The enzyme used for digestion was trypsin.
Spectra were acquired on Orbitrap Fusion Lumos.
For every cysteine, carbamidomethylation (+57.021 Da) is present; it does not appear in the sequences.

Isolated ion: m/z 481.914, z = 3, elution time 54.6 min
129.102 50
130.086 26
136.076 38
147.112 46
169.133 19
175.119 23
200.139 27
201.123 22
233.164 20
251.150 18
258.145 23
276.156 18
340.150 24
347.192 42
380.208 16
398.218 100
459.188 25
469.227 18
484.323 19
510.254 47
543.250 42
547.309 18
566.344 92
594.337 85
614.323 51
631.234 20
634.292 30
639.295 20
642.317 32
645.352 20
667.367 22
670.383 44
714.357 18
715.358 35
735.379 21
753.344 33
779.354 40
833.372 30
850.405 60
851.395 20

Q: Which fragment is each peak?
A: 147.112 = y(1)+, 276.156 = y(2)+, 347.192 = y(3)+, 510.254 = y(4)+, 639.295 = y(5)+, 753.344 = y(6)+, 850.405 = y(7)+, 398.218 = b(3)+, 594.337 = b(5)+, 129.102 = y(1)-H2O+, 130.086 = y(1)-NH3+, 258.145 = y(2)-H2O+, 833.372 = y(7)-NH3+, 380.208 = b(3)-H2O+, 233.164 = a(2)+, 566.344 = a(5)+, 251.150 = IH internal, 136.076 = imm(Y)

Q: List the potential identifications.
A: {"FIHPVPNEYAEK": "99%"}

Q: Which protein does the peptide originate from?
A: Uncharacterized protein (g.26504, A0A1B6G775, Cuerna arida), residues 619 to 630.

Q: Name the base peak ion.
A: m/z 398.218 is labelled b(3)+, which refers to the first 3 residues (FIH), charge 1+.